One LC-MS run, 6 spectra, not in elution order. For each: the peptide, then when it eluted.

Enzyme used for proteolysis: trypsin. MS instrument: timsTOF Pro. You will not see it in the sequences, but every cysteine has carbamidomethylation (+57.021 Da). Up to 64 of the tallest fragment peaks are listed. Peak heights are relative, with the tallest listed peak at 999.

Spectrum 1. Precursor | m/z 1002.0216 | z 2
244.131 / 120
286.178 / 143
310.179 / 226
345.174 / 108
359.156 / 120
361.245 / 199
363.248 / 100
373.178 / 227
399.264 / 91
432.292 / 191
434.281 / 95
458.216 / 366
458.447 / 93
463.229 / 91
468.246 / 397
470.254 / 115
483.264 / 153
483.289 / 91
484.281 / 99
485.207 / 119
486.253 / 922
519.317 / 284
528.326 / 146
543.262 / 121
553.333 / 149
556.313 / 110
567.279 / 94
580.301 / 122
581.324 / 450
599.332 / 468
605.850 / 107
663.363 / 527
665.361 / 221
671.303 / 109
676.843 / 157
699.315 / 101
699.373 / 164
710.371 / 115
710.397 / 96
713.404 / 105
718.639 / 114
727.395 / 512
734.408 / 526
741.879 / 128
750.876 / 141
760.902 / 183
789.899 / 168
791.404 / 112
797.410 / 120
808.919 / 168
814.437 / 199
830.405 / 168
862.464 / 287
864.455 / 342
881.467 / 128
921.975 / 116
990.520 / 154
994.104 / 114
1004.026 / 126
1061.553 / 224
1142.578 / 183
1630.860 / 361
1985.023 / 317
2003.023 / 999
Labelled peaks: 244.131 b3 | 345.174 a4 | 361.245 y3 | 373.178 b4 | 468.246 b5-H2O | 486.253 b5 | 581.324 b6-H2O | 599.332 b6 | 663.363 y7 | 710.371 b7-NH3 | 727.395 b7 | 734.408 y8 | 750.876 y15-NH3²⁺ | 797.410 b8-NH3 | 814.437 b8 | 862.464 y9 | 990.520 y10 | 1061.553 y11 | 1630.860 y16
Match: TAAELLQSQAQQAGGSTTLK
How sure: confident, 99%
Recorded at 39.6 min

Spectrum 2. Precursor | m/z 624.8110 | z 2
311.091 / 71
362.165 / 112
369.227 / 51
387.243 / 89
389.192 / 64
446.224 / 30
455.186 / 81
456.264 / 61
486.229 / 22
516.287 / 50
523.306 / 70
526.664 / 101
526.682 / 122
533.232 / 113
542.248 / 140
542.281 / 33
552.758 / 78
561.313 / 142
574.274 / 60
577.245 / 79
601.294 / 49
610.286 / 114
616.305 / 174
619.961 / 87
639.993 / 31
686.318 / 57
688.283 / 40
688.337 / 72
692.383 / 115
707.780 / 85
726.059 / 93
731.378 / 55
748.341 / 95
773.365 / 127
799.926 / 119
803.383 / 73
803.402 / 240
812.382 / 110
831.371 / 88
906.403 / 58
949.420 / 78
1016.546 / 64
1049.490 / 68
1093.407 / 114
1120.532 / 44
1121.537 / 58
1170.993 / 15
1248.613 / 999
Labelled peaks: 446.224 y4 | 561.313 b5 | 574.274 y5 | 616.305 precursor-NH3²⁺ | 688.337 y6 | 803.402 b7 | 1049.490 y9 | 1120.532 y10 | 1121.537 y10 13C | 1248.613 precursor
Match: KADVFNQPDSK
How sure: confident, 98%
Recorded at 17.5 min

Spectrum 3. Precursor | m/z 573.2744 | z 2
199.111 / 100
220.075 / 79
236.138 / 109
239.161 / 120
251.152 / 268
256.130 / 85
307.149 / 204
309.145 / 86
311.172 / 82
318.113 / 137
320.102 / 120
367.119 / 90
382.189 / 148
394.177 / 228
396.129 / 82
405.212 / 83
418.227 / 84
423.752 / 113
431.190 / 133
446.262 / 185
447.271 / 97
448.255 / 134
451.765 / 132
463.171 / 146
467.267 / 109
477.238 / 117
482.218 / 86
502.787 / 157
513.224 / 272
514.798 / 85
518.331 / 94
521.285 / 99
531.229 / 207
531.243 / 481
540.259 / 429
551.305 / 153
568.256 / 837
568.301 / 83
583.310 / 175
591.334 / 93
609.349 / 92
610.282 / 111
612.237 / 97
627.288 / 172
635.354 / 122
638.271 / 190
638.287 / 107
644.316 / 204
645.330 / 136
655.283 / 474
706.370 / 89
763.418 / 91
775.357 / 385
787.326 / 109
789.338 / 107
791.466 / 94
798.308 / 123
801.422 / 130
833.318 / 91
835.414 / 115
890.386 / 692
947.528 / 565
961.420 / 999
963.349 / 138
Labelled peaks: 318.113 int ADM | 382.189 int MLH | 394.177 y3 | 513.224 y4-H2O | 531.229 y4 | 627.288 y5-NH3 | 644.316 y5 | 775.357 y6 | 890.386 y7 | 961.420 y8
Match: AIADMLHSCK
How sure: confident, 99%
Recorded at 30.6 min

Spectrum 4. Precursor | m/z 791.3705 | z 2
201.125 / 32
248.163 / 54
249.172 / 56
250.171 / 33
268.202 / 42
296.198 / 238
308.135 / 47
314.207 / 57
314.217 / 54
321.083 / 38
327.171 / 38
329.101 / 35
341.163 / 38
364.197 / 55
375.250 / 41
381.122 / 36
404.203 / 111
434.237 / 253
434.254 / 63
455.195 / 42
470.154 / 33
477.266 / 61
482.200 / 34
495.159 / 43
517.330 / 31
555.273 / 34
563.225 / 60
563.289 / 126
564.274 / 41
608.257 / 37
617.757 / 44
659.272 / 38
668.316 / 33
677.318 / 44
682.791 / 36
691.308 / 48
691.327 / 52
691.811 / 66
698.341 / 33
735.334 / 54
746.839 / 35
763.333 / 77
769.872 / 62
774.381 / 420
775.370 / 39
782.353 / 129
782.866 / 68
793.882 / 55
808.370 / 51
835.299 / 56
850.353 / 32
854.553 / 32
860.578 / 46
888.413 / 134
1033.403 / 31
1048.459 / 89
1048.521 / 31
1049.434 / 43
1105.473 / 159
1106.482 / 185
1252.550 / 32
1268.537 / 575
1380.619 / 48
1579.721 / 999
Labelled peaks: 201.125 b2 | 248.163 y2 | 296.198 b3-H2O | 314.207 b3 | 381.122 int YGC | 434.237 y3 | 477.266 b4 | 563.289 y4 | 677.318 y5 | 682.791 y11-NH3²⁺ | 691.308 y11²⁺ | 691.811 y11²⁺ 13C | 774.381 y6 | 782.353 precursor-H2O²⁺ | 782.866 precursor-NH3²⁺ | 808.370 b7 | 888.413 y7 | 1048.459 y8 | 1105.473 y9 | 1106.482 y9 13C | 1268.537 y10
Match: LSIYGCNPNEWTK
How sure: confident, 99%
Recorded at 43.6 min

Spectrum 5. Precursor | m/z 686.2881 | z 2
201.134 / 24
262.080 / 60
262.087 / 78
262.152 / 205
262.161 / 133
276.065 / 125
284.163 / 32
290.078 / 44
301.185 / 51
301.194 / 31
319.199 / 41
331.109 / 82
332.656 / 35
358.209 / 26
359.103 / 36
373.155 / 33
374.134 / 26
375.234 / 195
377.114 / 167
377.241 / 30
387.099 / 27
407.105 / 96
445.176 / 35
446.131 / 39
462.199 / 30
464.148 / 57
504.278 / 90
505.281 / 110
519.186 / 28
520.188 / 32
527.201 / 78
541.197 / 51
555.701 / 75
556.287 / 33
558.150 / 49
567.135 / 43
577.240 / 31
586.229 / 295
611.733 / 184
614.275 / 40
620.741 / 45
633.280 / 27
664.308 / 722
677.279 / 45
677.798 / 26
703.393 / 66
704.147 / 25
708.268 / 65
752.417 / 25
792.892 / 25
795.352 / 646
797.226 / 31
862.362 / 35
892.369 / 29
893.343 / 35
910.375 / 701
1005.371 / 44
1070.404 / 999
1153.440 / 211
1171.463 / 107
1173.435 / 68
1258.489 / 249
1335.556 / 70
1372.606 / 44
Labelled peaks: 262.087 int TC | 262.152 y2 | 276.065 int CD | 284.163 b3-H2O | 290.078 int CE | 332.656 y5²⁺ | 358.209 y3-NH3 | 359.103 int TCD-H2O | 375.234 y3 | 377.114 int TCD | 407.105 int CDM | 462.199 b4 | 504.278 y4 | 567.135 int CDMC | 586.229 y9²⁺ | 620.741 y10-H2O²⁺ | 664.308 y5 | 677.279 precursor-H2O²⁺ | 708.268 b6 | 795.352 y6 | 892.369 y7-H2O | 893.343 y7-NH3 | 910.375 y7 | 1070.404 y8 | 1153.440 y9-H2O | 1171.463 y9 | 1258.489 y10
Match: LSTCDMCEISR
How sure: confident, 99%
Recorded at 30.3 min

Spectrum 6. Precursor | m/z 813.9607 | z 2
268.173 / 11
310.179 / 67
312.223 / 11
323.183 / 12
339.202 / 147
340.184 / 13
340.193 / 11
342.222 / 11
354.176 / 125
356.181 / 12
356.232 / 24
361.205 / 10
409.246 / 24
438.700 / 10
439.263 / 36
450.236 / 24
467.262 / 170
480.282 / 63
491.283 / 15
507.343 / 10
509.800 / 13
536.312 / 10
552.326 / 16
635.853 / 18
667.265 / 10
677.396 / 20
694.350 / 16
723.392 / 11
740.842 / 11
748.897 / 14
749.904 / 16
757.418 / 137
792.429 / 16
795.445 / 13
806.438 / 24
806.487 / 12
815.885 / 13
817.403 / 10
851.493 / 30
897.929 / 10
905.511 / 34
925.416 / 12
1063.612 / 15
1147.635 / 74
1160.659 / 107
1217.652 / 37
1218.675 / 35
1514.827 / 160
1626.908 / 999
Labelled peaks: 310.179 y2 | 339.202 b4 | 354.176 int PGAQ | 409.246 y3 | 450.236 b5-NH3 | 467.262 b5 | 480.282 y4 | 635.853 y11-H2O²⁺ | 677.396 b7 | 748.897 y14-NH3²⁺ | 757.418 y14²⁺ | 806.438 b8 | 905.511 b9 | 1063.612 y9 | 1147.635 b11 | 1160.659 y10 | 1218.675 b12 | 1626.908 precursor
Match: LPGAQPLEVLEAVYK
How sure: confident, 99%
Recorded at 66.8 min